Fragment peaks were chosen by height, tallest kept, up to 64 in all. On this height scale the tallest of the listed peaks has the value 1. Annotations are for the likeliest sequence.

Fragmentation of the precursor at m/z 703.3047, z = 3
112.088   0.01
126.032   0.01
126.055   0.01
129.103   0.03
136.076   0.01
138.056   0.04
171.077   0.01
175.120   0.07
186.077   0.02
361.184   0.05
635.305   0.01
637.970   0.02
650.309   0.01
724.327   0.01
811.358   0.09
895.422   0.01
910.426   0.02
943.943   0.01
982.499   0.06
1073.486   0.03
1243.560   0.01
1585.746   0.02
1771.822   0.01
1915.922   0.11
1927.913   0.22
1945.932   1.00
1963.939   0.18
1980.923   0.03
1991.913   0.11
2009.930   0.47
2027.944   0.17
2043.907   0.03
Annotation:
* 175.120 = y1 +R
* 361.184 = y3 +GE
* 724.327 = y6 +YAE
* 811.358 = y7 +S
* 910.426 = y8 +V
* 1073.486 = y9 +Y
* 112.088 = imm(R-NH3)
* 136.076 = imm(Y)
ID: RSSRPHS[Phospho]M[Oxidation]YVSYAEGER
Estimated confidence: very low
Other possibilities: RS[Phospho]SRPHSM[Oxidation]YVSYAEGER (very low); RSS[Phospho]RPHSM[Oxidation]YVSYAEGER (very low)
Too few site-determining ions to place the modification firmly.
Protein's organism: Exaiptasia diaphana
Neutral mass: 2106.892 Da

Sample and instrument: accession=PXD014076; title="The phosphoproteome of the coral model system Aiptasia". This one is from Exaiptasia diaphana. Urea lysis, FASP trypsin/Lys-C digestion, high pH reversed-phase fractionation, TiO2 phosphopeptide enrichment, nanoLC on C18 with Q Exactive HF (DDA) or Orbitrap Fusion Lumos (DIA). Sample details: material: whole anemones; extract: TiO2 phosphopeptide enrichment after high pH fractionation. Peptides were produced with trypsin as the protease. Charge deconvolution was applied to those fragments whose charge was readable.